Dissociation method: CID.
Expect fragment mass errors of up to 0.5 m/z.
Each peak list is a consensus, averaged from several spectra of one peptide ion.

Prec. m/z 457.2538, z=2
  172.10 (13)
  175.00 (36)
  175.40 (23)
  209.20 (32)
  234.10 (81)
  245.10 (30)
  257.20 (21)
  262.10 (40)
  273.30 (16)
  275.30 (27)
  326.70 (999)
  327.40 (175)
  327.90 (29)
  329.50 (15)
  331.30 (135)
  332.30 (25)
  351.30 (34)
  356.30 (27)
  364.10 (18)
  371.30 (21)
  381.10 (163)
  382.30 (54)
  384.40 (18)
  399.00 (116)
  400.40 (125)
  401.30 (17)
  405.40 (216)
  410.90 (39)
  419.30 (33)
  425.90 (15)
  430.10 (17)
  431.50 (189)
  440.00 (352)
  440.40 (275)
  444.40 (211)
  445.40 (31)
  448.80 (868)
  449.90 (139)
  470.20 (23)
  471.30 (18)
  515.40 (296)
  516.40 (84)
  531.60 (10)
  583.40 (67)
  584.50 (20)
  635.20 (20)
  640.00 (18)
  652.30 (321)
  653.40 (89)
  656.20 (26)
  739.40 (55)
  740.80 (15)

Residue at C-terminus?
It is arginine (R).

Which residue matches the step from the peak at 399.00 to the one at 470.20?
A residue mass of 71.04, that of alanine (A), matches the observed gap of 71.20.

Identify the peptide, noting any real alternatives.
NFHAIGVR
Estimated confidence: 99%

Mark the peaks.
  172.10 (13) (?)
  175.00 (36) (y1)
  175.40 (23) (?)
  209.20 (32) (?)
  234.10 (81) (a2)
  245.10 (30) (b2-NH3)
  257.20 (21) (y2-NH3)
  262.10 (40) (b2)
  273.30 (16) (?)
  275.30 (27) (?)
  326.70 (999) (y6++)
  327.40 (175) (?)
  327.90 (29) (?)
  329.50 (15) (?)
  331.30 (135) (y3)
  332.30 (25) (?)
  351.30 (34) (?)
  356.30 (27) (?)
  364.10 (18) (?)
  371.30 (21) (a3)
  381.10 (163) (b3-H2O)
  382.30 (54) (?)
  384.40 (18) (?)
  399.00 (116) (b3)
  400.40 (125) (y7++)
  401.30 (17) (?)
  405.40 (216) (?)
  410.90 (39) (?)
  419.30 (33) (?)
  425.90 (15) (?)
  430.10 (17) (?)
  431.50 (189) (?)
  440.00 (352) (?)
  440.40 (275) (?)
  444.40 (211) (y4)
  445.40 (31) (y4 isotope)
  448.80 (868) (?)
  449.90 (139) (?)
  470.20 (23) (b4)
  471.30 (18) (?)
  515.40 (296) (y5)
  516.40 (84) (y5 isotope)
  531.60 (10) (?)
  583.40 (67) (b5)
  584.50 (20) (b5 isotope)
  635.20 (20) (?)
  640.00 (18) (?)
  652.30 (321) (y6)
  653.40 (89) (y6 isotope)
  656.20 (26) (?)
  739.40 (55) (b7)
  740.80 (15) (?)

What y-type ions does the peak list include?
y1, y3, y4, y5, y6 and y7.

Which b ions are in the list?
b2, b3, b4, b5 and b7.

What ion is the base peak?
The ion y6++ gives the peak at m/z 326.70; it corresponds to the last 6 residues (HAIGVR), charge 2+.

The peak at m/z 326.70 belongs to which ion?
What appears at m/z 326.70 is y6++, namely the last 6 residues (HAIGVR), charge 2+.